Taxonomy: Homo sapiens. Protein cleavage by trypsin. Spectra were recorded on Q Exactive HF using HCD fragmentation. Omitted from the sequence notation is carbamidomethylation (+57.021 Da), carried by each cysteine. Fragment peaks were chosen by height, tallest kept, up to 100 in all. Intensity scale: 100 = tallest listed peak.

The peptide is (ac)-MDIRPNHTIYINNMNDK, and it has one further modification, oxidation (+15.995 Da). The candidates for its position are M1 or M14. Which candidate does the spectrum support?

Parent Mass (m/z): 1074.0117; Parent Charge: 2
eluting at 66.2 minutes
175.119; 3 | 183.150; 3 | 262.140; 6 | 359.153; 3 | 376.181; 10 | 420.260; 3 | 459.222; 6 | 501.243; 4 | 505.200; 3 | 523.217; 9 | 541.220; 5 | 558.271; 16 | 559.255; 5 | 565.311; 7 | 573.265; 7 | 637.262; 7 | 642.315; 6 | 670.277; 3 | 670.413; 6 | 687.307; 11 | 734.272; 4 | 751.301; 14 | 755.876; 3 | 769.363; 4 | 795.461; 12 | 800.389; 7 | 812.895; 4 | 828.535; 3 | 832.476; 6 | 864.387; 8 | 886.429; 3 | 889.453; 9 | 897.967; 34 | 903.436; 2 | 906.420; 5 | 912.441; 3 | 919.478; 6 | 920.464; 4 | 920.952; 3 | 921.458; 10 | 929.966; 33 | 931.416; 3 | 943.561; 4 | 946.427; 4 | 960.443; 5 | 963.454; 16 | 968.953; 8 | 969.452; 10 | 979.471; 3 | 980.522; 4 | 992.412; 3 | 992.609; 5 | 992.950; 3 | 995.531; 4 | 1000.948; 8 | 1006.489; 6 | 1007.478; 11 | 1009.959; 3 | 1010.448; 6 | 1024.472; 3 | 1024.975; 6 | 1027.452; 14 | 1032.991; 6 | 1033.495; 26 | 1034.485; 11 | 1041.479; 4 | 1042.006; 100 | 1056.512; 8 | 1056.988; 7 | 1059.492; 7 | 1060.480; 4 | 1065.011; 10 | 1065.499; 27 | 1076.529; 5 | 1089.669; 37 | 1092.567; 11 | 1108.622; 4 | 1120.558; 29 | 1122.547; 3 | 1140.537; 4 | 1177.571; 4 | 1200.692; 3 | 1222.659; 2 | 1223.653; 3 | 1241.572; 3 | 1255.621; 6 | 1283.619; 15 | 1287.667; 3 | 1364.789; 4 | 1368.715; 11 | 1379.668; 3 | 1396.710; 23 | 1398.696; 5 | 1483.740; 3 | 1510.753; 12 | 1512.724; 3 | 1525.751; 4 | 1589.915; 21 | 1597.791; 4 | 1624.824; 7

When tested against y15++ at 929.966, b9+ at 1120.558 and b11+ at 1396.710, the placement at M14 holds and the placement at M1 does not. The modification is on M14: (ac)-MDIRPNHTIYINNM(ox)NDK.

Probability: 99%
Ions assigned: {"y2+": 262.140, "y3+": 376.181, "y4+": 523.217, "y5+": 637.262, "y6+": 751.301, "y7+": 864.387, "y8+": 1027.452, "y9+": 1140.537, "y10+": 1241.572, "y15++": 929.966, "b4+": 558.271, "b6+": 769.363, "b7+": 906.420, "b8+": 1007.478, "b9+": 1120.558, "b10+": 1283.619, "b10++": 642.315, "b11+": 1396.710, "b12+": 1510.753, "b12++": 755.876, "b13++": 812.895, "b14++": 886.429, "b16++": 1000.948, "y3-NH3+": 359.153, "y4-CH4SO+": 459.222, "y4-H2O+": 505.200, "y5-CH4SO+": 573.265, "y6-CH4SO+": 687.307, "y6-NH3+": 734.272, "y7-CH4SO+": 800.389, "y8-CH4SO+": 963.454, "y9-CH4SO+": 1076.529, "y15-CH4SO++": 897.967, "y15-H2O++": 920.952, "y15-NH3++": 921.458, "b11-NH3+": 1379.668, "a8+": 979.471, "a9+": 1092.567, "a10+": 1255.621, "a11+": 1368.715, "precursor-CH4SO++": 1042.006, "precursor-H2O++": 1065.011, "precursor-NH3++": 1065.499}